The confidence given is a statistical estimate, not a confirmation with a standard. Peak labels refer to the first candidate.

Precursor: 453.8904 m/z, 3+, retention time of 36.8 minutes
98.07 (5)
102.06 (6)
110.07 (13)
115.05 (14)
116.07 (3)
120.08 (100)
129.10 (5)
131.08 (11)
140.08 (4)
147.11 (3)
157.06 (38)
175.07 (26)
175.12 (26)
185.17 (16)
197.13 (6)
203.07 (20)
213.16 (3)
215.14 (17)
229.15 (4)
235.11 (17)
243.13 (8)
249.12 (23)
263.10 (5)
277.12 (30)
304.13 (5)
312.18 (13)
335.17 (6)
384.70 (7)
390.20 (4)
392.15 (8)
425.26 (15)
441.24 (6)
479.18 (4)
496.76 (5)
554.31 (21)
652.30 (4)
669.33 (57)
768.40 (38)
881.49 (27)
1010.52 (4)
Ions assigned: 175.12 [y1+ +R]; 312.18 [y2+ +H]; 425.26 [y3+ +L]; 554.31 [y4+ +E]; 669.33 [y5+ +D]; 335.17 [y5++]; 768.40 [y6+ +V]; 384.70 [y6++]; 881.49 [y7+ +L]; 441.24 [y7++]; 1010.52 [y8+ +E]; 203.07 [b2+ +SD]; 479.18 [b4+ +FE]; 652.30 [y5-NH3+]; 496.76 [y8-H2O++]; 175.07 [a2+]; 185.17 [internal-LV-CO]; 213.16 [internal-LV]; 215.14 [internal-EL-CO]; 235.11 [internal-DF-CO]; 243.13 [internal-EL]; 249.12 [internal-FE-CO]; 263.10 [internal-DF]; 277.12 [internal-FE]; 390.20 [internal-FEL]; 392.15 [internal-DFE]; 102.06 [E immonium]; 110.07 [H immonium]; 120.08 [F immonium]
Proposed peptides: {"SDFELVDELHR": "99%"}
Modified residues: none; Formula: C59H90N16O21; Calculated monoisotopic mass: 1358.6466 Da; Precursor mass error: +2.0 ppm; Share of listed intensity explained: 84%; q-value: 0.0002; Protein match: Threonine synthase (thrC, B0MBY8); Position in protein: 446-456; Organism: Anaerostipes caccae; Measured neutral mass: 1358.649 Da

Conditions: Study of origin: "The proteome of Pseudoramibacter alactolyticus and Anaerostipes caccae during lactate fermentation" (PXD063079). Organisms in this study: Anaerostipes caccae and Pseudoramibacter alactolyticus. Proteomics of the chain-elongating bacteria Pseudoramibacter alactolyticus and Anaerostipes caccae grown on lactate with added acetate. For P. alactolyticus, the effect of leaving out acetate on the soluble proteome was also tested by comparing cultures grown on lactate with and without acetate. Sample conditions: material: cells; time: mid-exponential phase. Cleavage enzyme: trypsin. For these measurements the instrument was Q Exactive and fragmentation was done by HCD.